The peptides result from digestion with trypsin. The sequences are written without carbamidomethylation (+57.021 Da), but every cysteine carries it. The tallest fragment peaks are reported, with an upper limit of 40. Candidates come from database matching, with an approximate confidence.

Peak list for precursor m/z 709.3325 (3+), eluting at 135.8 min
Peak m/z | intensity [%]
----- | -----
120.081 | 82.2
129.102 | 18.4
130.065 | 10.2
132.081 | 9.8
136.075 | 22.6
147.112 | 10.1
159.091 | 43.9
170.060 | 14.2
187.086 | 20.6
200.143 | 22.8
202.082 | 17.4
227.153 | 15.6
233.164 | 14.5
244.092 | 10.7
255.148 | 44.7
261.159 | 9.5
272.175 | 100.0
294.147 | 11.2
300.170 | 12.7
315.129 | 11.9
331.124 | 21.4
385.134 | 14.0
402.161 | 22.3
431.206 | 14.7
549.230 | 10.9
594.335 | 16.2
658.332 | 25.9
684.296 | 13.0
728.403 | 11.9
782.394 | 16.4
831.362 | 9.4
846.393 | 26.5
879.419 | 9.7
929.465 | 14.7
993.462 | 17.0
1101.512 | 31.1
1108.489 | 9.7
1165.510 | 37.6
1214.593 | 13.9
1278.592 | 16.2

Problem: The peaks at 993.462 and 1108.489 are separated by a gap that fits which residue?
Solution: The separation is 115.027, consistent with aspartate (D) at residue mass 115.027.

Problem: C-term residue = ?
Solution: Lysine [K].

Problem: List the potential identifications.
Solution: WISNEAFLGDFGMGGLHM(ox)K
Certainty: confident, 99%
Also possible: none close

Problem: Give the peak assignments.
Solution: 120.081 [immonium F], 129.102 [y1-H2O+], 147.112 [y1+], 159.091 [immonium W], 202.082 [internal SN], 233.164 [internal FL-CO], 244.092 [internal NE], 261.159 [internal FL], 272.175 [a2+], 294.147 [y2+], 300.170 [b2+], 315.129 [internal NEA], 331.124 [internal SNE], 402.161 [internal SNEA], 431.206 [y3+], 594.335 [y6-CH4SO+], 658.332 [y6+], 684.296 [b6-NH3+], 782.394 [y8-CH4SO+], 831.362 [b7-NH3+], 846.393 [y8+], 929.465 [y9-CH4SO+], 993.462 [y9+], 1101.512 [y11-CH4SO+], 1108.489 [y10+], 1165.510 [y11+], 1214.593 [y12-CH4SO+], 1278.592 [y12+]

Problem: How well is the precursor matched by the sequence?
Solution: m/z (calc) = 709.3326; error = -0.2 ppm.

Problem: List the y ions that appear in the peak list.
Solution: y1, y2, y3, y6, y8, y9, y10, y11 and y12.

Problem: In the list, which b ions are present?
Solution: b2.

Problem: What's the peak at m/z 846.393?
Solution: The peak at m/z 846.393 comes from y8+, that is, the last 8 residues (GMGGLHMK), charge 1+.